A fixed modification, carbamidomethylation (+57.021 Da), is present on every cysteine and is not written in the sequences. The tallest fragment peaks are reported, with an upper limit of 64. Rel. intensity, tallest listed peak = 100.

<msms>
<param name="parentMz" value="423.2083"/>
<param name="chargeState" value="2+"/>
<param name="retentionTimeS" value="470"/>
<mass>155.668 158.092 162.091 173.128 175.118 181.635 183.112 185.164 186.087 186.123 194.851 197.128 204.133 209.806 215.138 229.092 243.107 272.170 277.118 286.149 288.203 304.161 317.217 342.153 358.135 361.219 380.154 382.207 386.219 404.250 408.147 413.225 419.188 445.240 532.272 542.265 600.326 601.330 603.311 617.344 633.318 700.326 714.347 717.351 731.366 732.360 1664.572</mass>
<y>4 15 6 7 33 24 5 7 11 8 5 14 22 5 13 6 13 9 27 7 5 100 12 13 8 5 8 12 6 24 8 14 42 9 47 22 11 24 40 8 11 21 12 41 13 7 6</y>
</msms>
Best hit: GANALDER [99%]
Monoisotopic mass: 844.4039 Da | Error: -2.2 ppm | Backbone bonds with an ion: 6 of 7 | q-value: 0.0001 | Protein: General transcription and DNA repair factor IIH helicase subunit XPD/RAD3 (RAD3, P06839) | Location: 263-270 | Measured neutral mass: 844.402 Da | Order taken from the database: G1-A2
Fragment ions: 158.092: y1-NH3; 175.118: y1; 186.087: int. AN; 243.107: b3; 286.149: y2-H2O; 304.161: y2; 419.188: y3; 532.272: y4; 603.311: y5; 700.326: y6-NH3; 717.351: y6

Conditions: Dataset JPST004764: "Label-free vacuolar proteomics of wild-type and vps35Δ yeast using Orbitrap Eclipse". Sampled organism(s): Saccharomyces cerevisiae. Sample conditions: strain: BY4741; material: isolated vacuoles; genotype: vps35 deletion; time: stationary phase. Proteolysis: trypsin. The mass spectrometer used was Orbitrap Eclipse, with HCD as the fragmentation method.